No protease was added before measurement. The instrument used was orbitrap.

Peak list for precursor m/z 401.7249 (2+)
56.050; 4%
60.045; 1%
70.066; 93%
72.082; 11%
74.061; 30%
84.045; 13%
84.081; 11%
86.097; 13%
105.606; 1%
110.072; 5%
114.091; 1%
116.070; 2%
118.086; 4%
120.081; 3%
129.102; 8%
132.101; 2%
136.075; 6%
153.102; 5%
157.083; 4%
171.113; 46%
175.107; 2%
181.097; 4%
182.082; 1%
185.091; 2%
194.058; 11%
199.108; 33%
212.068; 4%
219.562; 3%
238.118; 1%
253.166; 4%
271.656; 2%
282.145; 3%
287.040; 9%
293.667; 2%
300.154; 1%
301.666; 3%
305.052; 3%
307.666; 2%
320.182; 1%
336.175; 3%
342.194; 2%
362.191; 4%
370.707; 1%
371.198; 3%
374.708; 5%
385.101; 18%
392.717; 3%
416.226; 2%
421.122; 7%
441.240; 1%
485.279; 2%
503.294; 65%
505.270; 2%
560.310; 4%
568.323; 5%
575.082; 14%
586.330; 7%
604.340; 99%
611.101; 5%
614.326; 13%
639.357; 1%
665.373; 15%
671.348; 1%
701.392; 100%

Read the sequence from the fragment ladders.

For the precursor at m/z 401.7249 in charge state 2+, the neutral mass is 801.435 Da.

The y-ion series, read from the C-terminus, with a start of 19.018 (water plus a proton):
y1 118.086: +99.068 = V
y? 503.294: +385.208 = residues left unassigned
y? 604.340: +101.046 = T
y? 701.392: +97.052 = P
End of the y ladder to MH+: 101.05 = T

b series from the N-terminal end, starting value H+ (1.007):
b2 199.108: +198.101 = a mass that would fit P + T
b3 300.154: +101.046 = T
b? 614.326: +314.172 = a mass that would fit K + W
From the final b ion to the full peptide (MH+, water subtracted): 170.11 = a mass that would fit A + V, or G + L/I

b 614.326 plus y 118.086 differs from the neutral mass plus two protons by 71.04 = A

Combined: TPT{314.172}AV. These steps give only the mass of each gap.

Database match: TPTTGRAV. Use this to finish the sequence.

TGR weighs 314.170, for the gap of 314.172.
Its calculated mass is 801.434 Da, and the precursor gives 801.435.

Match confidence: good
Alternative assignments: TPTSRQL (speculative)
Annotated peaks (best match): y7 (701.392), y6 (604.340), imm P (70.066), y5 (503.294), a2 (171.113), b2 (199.108), a1 (74.061), b6 (614.326), imm V (72.082), y6-H2O (586.330), y1 (118.086), b2-H2O (181.097), b3-H2O (282.145), precursor-H2O++ (392.717), int TTGR (416.226), y5-H2O (485.279), b6++ (307.666), y6-H2O++ (293.667), y7-H2O++ (342.194), b3 (300.154)